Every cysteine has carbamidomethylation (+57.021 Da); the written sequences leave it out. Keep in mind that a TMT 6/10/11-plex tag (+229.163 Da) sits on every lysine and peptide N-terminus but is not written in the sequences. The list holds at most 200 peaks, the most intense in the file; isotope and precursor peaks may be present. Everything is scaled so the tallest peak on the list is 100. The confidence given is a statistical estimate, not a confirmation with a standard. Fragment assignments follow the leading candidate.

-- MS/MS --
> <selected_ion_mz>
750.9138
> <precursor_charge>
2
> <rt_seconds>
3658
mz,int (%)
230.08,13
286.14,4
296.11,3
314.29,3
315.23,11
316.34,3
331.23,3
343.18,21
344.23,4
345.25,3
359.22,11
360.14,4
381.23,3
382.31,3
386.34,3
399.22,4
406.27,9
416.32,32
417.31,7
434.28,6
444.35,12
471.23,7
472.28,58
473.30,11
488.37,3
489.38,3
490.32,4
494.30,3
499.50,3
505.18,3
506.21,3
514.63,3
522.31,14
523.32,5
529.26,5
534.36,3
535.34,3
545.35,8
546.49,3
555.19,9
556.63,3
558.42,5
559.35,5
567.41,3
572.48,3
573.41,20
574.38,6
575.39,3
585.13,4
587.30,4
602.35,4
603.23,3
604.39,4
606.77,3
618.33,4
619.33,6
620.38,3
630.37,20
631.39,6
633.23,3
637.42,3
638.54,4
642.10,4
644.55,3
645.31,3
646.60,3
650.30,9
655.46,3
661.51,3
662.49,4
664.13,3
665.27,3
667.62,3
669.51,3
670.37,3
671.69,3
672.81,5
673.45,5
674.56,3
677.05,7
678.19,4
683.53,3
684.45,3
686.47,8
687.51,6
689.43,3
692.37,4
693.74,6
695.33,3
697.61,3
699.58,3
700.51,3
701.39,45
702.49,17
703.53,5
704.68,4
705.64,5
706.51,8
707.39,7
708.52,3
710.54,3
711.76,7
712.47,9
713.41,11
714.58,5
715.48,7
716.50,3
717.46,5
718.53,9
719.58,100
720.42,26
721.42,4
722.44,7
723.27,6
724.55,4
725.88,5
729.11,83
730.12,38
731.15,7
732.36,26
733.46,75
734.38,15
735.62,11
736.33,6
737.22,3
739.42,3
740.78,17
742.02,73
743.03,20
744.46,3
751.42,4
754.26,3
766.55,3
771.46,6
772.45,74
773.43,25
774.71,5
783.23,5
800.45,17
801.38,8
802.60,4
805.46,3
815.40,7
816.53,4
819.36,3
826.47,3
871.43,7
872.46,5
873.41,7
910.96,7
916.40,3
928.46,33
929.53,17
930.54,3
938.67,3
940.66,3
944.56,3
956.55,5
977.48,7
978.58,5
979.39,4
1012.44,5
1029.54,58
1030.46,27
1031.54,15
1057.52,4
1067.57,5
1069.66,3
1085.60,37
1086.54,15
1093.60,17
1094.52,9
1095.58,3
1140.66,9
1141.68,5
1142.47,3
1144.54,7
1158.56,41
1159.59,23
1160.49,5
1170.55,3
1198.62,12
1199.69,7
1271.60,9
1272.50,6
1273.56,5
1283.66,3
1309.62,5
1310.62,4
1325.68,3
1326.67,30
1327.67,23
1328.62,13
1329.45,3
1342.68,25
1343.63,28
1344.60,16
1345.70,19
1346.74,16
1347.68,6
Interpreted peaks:
772.45: b6
742.02: p-H2O²⁺
472.28: b2
1029.54: y10
701.39: b5
1158.56: y11
1085.60: b9
928.46: y9
416.32: y3
1326.67: b11
1030.46: y10+i
773.43: b6+i
1327.67: b11+i
1159.59: y11+i
343.18: b1
630.37: b4
573.41: b3
929.53: y9+i
702.49: b5+i
800.45: y7
1086.54: b9+i
444.35: a2
1198.62: b10
473.30: b2+i
315.23: a1
801.38: y7+i
871.43: y8
417.31: y3+i
1199.69: b10+i
574.38: b3+i
631.39: b4+i
956.55: b8
872.46: y8+i
1067.57: b9-H2O
286.14: y2-NH3
602.35: a4
Putative peptide: LETGAAPSEIQR (confidence 0.99)
Mods: only the fixed ones
Formula: C61[13C]4H110N17[15N]O22
Theoretical neutral mass: 1499.8147 Da
Error: -1.1 ppm
Bond coverage: 10 of 11
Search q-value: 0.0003
Protein match: Probable cation efflux system protein (Synpcc7942_1869, Q31M20)
Residues: 820-831
Neutral mass: 1499.813 Da

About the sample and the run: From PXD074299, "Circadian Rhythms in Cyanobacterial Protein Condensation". The sample under study is from Synechococcus elongatus PCC 7942 = FACHB-805. The sample: strain: PCC 7942; time: dawn; extract: insoluble pellet fraction. The protease used was trypsin. MS2 spectra: CID, acquired on Orbitrap Fusion Lumos. Fragment masses are of low resolution, good to about 0.5 m/z.